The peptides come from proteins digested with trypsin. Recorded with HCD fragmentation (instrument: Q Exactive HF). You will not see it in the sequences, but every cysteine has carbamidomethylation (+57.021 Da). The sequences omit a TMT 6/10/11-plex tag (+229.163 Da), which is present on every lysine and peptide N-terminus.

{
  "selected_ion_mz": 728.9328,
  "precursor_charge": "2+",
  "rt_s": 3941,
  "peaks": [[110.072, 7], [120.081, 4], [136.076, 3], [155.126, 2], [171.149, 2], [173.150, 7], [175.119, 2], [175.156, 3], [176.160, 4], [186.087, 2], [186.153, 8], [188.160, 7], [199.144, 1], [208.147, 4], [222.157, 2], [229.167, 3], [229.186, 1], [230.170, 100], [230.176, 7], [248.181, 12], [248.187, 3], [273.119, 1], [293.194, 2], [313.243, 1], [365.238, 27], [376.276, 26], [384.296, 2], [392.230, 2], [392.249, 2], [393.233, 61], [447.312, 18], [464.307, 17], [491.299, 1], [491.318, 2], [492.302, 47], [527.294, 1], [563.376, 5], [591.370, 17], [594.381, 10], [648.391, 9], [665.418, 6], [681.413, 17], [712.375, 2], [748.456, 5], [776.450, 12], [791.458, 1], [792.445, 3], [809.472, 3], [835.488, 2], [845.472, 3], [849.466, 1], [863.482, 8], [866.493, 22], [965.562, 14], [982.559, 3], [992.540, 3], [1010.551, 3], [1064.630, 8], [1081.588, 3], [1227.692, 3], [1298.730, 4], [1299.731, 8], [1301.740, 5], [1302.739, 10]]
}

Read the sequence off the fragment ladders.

With a charge of 2+, the precursor at m/z 728.9328 amounts to 1455.851 Da as a neutral molecule.

The y series goes from the C-terminus, and its starting value is water plus a proton (19.018):
y1 376.276: +357.258 = K(+229.16)
y2 447.312: +71.036 = A
y3 594.381: +147.069 = F
y4 681.413: +87.032 = S
y5 809.472: +128.059 = Q
y6 866.493: +57.021 = G
y7 965.562: +99.069 = V
y8 1064.630: +99.068 = V
What is left from the last y ion to MH+: 392.23 = Y with the terminal +229.16

b series, N-terminal end first, starting from the mass of a proton (1.007):
b1 393.233: +392.226 = Y with the terminal +229.16
b2 492.302: +99.069 = V
b3 591.370: +99.068 = V
b4 648.391: +57.021 = G
b5 776.450: +128.059 = Q
b6 863.482: +87.032 = S
b7 1010.551: +147.069 = F
b8 1081.588: +71.037 = A
What is left from the last b ion to MH+ less water: 357.26 = K(+229.16)

The peptide comes out as YVVGQSFAK, calculated mass 1455.849 Da.

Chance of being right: 0.99
Ion assignments: Imm-F (120.08), Imm-Y (136.08), int(VV-CO) (171.15), int(GQ) (186.09), int(VV) (199.14), cleaved tag (230.17), int(GQS) (273.12), a1 (365.24), y1 (376.28), b1 (393.23), y2 (447.31), a2 (464.31), b2 (492.30), a3 (563.38), b3 (591.37), y3 (594.38), b4 (648.39), y4 (681.41), a5 (748.46), b5 (776.45), y5-H2O (791.46), y5-NH3 (792.45), y5 (809.47), a6 (835.49), b6-H2O (845.47), y6-NH3 (849.47), b6 (863.48), y6 (866.49), y7 (965.56), a7 (982.56), b7-H2O (992.54), b7 (1010.55), y8 (1064.63), b8 (1081.59)